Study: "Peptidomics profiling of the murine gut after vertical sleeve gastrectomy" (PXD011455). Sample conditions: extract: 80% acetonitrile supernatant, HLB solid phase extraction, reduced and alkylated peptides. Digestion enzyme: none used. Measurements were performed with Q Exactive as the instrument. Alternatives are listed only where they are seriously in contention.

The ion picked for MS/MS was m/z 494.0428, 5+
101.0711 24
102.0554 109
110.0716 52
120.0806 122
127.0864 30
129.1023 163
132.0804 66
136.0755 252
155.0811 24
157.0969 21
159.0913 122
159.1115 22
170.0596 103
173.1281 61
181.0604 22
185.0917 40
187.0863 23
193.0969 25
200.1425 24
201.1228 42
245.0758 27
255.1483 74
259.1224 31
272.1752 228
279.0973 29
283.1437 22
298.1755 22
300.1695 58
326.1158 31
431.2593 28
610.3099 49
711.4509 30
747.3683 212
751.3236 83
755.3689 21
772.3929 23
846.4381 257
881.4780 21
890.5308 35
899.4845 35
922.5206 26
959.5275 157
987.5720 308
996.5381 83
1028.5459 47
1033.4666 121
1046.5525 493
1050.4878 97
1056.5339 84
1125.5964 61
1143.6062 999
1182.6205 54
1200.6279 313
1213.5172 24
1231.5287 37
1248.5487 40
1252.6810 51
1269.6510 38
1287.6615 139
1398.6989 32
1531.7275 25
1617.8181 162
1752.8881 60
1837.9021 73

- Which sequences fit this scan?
  WISKQEYDESGPSIVHRKC(cam)F
ID confidence: 99%

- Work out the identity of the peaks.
  326.1158 y2 +C(cam)F, 610.3099 y4 +RK, 747.3683 y5 +H, 846.4381 y6 +V, 959.5275 y7 +I, 1046.5525 y8 +S, 1143.6062 y9 +P, 1200.6279 y10 +G, 1287.6615 y11 +S, 1531.7275 y13 +DE, 300.1695 b2 +WI, 772.3929 b6, 1050.4878 b8 +YD, 1028.5459 y8-H2O, 1125.5964 y9-H2O, 1182.6205 y10-H2O, 1269.6510 y11-H2O, 1398.6989 y12-H2O, 755.3689 b6-NH3, 1033.4666 b8-NH3, 1248.5487 b10-H2O, 272.1752 a2, 127.0864 internal GP-CO, 155.0811 internal GP, 157.0969 internal PS-CO, 173.1281 internal IS-CO, 185.0917 internal PS, 201.1228 internal IS, 245.0758 internal DE, 279.0973 internal YD, 298.1755 internal PSI, 101.0711 immonium Q, 102.0554 immonium E, 110.0716 immonium H, 120.0806 immonium F, 136.0755 immonium Y, 159.0913 immonium W

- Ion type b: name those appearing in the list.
  b2, b6 and b8.